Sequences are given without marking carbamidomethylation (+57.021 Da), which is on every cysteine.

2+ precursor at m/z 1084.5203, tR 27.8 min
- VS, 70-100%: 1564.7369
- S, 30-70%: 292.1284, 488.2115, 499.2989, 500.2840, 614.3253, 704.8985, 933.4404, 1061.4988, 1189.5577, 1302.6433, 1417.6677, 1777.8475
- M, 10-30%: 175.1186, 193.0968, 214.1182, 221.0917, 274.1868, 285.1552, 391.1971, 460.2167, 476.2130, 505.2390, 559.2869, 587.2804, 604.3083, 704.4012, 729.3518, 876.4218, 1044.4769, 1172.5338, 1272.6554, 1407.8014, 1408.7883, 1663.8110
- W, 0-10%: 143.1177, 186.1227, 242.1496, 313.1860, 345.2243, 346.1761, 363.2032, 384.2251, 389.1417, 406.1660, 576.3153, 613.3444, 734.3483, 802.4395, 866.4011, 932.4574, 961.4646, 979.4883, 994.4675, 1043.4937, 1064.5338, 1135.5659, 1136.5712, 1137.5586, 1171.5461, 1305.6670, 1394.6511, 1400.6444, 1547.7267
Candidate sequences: {"GYAVNVFDIQQGFDN[+0.9840]PQVR": "likely", "GYAVNVFDIQQGFDNPQ[+0.9840]VR": "long shot"}
Neutral mass: 2167.026 Da
Ion assignments (top candidate): 175.1186 [y1]; 186.1227 [VN-CO internal]; 193.0968 [a2]; 214.1182 [VN internal]; 221.0917 [b2]; 242.1496 [IQ internal]; 274.1868 [y2]; 285.1552 [AVN internal]; 292.1284 [b3]; 313.1860 [VNV internal]; 363.2032 [a4]; 384.2251 [AVNV internal]; 391.1971 [b4]; 476.2130 [NVFD internal]; 488.2115 [b5-NH3]; 499.2989 [y4]; 505.2390 [b5]; 576.3153 [a6]; 587.2804 [b6-NH3]; 604.3083 [b6]; 614.3253 [y5]; 729.3518 [y6]; 734.3483 [b7-NH3]; 866.4011 [b8]; 876.4218 [y7]; 933.4404 [y8]; 979.4883 [b9]; 1043.4937 [y9-H2O]; 1044.4769 [y9-NH3]; 1061.4988 [y9]; 1171.5461 [y10-H2O]; 1172.5338 [y10-NH3]; 1189.5577 [y10]; 1302.6433 [y11]; 1400.6444 [y12-NH3]; 1417.6677 [y12]; 1564.7369 [y13]; 1663.8110 [y14]; 1777.8475 [y15]

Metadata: The sample under study is from Homo sapiens. Conditions of this sample: run type: fraction series; strain: Jurkat; material: cell lysate; extract: ubiquitinated peptides (COFRADIC enrichment); method: Q Exactive. Enzyme used for proteolysis: trypsin. Fragmentation used: HCD.